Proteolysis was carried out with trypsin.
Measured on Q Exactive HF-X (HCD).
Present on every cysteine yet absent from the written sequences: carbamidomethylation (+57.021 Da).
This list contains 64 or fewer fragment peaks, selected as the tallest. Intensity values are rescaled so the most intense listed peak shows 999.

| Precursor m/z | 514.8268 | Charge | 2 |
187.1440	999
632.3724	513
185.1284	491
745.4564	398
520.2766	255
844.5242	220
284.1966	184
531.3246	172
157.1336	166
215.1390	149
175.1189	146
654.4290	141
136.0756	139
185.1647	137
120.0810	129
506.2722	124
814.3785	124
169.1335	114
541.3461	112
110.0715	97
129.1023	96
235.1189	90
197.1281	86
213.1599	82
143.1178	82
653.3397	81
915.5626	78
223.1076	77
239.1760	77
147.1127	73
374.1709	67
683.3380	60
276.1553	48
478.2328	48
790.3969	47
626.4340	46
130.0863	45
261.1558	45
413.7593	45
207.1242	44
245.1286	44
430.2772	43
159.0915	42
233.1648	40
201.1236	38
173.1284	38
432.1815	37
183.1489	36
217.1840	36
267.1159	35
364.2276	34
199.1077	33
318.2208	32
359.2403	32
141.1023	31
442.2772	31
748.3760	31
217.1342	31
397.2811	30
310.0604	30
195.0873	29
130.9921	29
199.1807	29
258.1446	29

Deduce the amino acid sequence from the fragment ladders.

The uncharged mass of the precursor at m/z 514.8268 (2+) is 1027.639 Da.

We read the y series from the C-terminus, starting from water plus a proton (19.018):
y1 175.1189: +156.1011 = R
y3 359.2403: +184.1214 = possibly A + L/I (order not shown)
y4 430.2772: +71.0369 = A
y5 531.3246: +101.0474 = T
y6 632.3724: +101.0478 = T
y7 745.4564: +113.0840 = L/I
y8 844.5242: +99.0678 = V
y9 915.5626: +71.0384 = A
Gap from the last y ion to MH+: 113.08 = L/I

With a proton (1.007) as the starting point, the b ladder from the N-terminus reads:
b2 185.1284: +184.1211 = possibly A + L/I (order not shown)
b3 284.1966: +99.0682 = V
b4 397.2811: +113.0845 = L/I

Putting the steps together: LAVLTTA[gap 184.1214]R. This is not a full sequence. I and L are not distinguished.

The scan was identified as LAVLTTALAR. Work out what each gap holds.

LA accounts for the 184.1214 gap (calc. 184.121).
Whole peptide: calculated 1027.639 Da, measured 1027.639.

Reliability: 99%
Fragment assignments: y6 = 632.37; b2 = 185.13; y7 = 745.46; y8 = 844.52; b3 = 284.20; y5 = 531.32; a2 = 157.13; y1 = 175.12; y9 = 915.56; y8-H2O^2 = 413.76; y4 = 430.28; y7-H2O^2 = 364.23; y3 = 359.24; b4 = 397.28